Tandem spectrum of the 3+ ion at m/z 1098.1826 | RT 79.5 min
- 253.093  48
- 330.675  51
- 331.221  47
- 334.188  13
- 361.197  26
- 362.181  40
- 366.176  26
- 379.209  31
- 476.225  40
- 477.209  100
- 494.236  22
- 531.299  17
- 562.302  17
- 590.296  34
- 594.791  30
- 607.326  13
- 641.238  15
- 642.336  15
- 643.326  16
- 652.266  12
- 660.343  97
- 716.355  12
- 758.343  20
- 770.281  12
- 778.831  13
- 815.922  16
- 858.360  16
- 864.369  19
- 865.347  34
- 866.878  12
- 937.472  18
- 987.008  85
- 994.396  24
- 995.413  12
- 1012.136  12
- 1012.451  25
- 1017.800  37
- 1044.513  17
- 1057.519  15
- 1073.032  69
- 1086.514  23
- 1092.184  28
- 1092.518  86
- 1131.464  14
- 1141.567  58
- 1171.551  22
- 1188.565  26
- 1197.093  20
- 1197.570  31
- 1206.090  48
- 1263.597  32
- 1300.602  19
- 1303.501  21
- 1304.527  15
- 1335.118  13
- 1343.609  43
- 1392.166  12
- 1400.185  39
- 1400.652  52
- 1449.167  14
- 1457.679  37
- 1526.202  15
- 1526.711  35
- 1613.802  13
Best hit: none found

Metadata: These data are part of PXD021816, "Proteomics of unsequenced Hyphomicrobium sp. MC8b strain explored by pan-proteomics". Species sampled: Hyphomicrobium sp. MC8b. The proteins were cleaved with trypsin. Instrument | Q Exactive HF.